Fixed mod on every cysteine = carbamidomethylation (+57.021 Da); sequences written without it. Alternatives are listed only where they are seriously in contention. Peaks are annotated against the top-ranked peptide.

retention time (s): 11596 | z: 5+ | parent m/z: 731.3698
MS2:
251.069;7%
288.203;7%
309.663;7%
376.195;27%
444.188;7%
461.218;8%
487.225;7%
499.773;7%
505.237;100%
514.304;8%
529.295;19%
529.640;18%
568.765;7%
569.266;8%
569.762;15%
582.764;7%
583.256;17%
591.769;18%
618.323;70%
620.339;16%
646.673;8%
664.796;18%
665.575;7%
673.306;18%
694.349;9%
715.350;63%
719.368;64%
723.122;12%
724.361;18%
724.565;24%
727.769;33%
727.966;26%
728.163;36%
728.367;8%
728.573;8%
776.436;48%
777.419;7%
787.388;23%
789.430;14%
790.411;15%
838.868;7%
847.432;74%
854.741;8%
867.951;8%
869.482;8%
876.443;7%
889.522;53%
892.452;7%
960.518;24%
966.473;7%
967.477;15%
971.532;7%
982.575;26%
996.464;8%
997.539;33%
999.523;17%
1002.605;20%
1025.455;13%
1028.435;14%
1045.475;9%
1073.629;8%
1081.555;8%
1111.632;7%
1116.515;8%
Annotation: 309.663 -> y5(2+), 376.195 -> y3, 487.225 -> y4-H2O, 505.237 -> y4, 582.764 -> b11-H2O(2+), 583.256 -> b11-NH3(2+), 591.769 -> b11(2+), 618.323 -> y5, 664.796 -> b12-NH3(2+), 673.306 -> b12(2+), 719.368 -> y6, 727.769 -> parent-NH3(5+), 727.966 -> parent-NH3(5+) 13C, 728.163 -> parent-NH3(5+) 13C2, 728.367 -> parent-NH3(5+) 13C3, 790.411 -> y7, 847.432 -> y8, 960.518 -> y9, 971.532 -> y17(2+), 1025.455 -> b18-NH3(2+), 1028.435 -> b10-NH3, 1045.475 -> b10
First choice: QGPGPSRDYSHYYTTIQDLRDKILGATIENSR isolated at M+1
Confidence: 85%
Other possibilities: QGPGPSRDYSHYYTTIQ[Deamidated]DLRDKILGATIENSR [5%]
Formula: C158H247N47O53
Monoisotopic mass: 3650.8077 Da
Bond coverage: 11 of 31
Protein: Keratin, type I cytoskeletal 19 (KRT19, P08727)
Location: 119-150
Taxon: Homo sapiens
Observed mass: 3651.813 Da (M+1 peak)
Stretches of unproven order: Q1-S10, Y13-T15, I16-I23, N30-R32

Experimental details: The sample was sourced from Homo sapiens. Conditions of this sample: material: colon mucosa biopsy; clinical group: rheumatoid arthritis, gastrointestinal healthy; method: label-free LC-MS/MS, Q Exactive Plus, positive DDA. Enzyme: trypsin. Fragmentation | HCD.